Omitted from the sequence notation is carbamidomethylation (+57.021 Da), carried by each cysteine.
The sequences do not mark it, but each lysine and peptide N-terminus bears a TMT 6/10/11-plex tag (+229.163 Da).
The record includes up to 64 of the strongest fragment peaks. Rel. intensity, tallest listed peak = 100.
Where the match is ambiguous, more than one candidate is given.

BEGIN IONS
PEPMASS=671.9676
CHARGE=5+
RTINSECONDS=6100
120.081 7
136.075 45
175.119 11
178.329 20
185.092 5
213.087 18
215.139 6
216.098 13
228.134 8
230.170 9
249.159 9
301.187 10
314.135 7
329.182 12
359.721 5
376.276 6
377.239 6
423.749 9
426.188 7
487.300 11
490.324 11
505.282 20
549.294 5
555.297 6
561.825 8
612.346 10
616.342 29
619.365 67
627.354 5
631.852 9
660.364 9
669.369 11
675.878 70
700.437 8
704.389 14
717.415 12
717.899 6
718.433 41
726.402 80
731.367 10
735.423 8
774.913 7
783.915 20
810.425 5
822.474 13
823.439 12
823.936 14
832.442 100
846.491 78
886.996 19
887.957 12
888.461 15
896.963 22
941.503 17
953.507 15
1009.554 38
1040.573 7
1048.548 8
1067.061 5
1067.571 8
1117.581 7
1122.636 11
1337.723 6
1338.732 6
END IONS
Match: FLEVQYLTGGLIEPDTPGRVPLDEALQR (very strong, 99%)
Matched intensity: 78%
Backbone bonds with an ion: 22 of 27
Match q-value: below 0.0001
Source protein: Plectin (PLEC, Q15149)
Location: 4524-4551
Protein's organism: Homo sapiens
Neutral mass: 3354.802 Da
Stretches of unproven order: G18-R19, P21-L22, A25-Q27
Labelled peaks: 175.119 is y(1), 487.300 is y(4), 616.342 is y(5), 731.367 is y(6), 941.503 is y(8), 1040.573 is y(9), 627.354 is y(11)^2, 675.878 is y(12)^2, 726.402 is y(13)^2, 783.915 is y(14)^2, 832.442 is y(15)^2, 555.297 is y(15)^3, 896.963 is y(16)^2, 953.507 is y(17)^2, 1067.061 is y(20)^2, 377.239 is b(1), 490.324 is b(2), 619.365 is b(3), 718.433 is b(4), 846.491 is b(5), 1009.554 is b(6), 1122.636 is b(7), 1337.723 is b(10), 774.913 is y(14)-18^2, 823.439 is y(15)-18^2, 823.936 is y(15)-17^2, 887.957 is y(16)-18^2, 185.092 is int PD-28, 213.087 is int PD, 215.139 is int LT, 216.098 is int TGG, 228.134 is int VQ, 314.135 is int PDT, 329.182 is int LTGG, 120.081 is imm F, 136.075 is imm Y, 230.170 is tag ion, 888.461 is y(16)-18^2 iso1, 1067.571 is y(20)^2 iso1, 1338.732 is b(10) iso1

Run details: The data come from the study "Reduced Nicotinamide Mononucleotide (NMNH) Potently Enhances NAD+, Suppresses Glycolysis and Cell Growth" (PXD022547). This one is from Homo sapiens. The proteins underwent trypsin digestion. Run on Orbitrap Fusion Lumos, fragmented with HCD.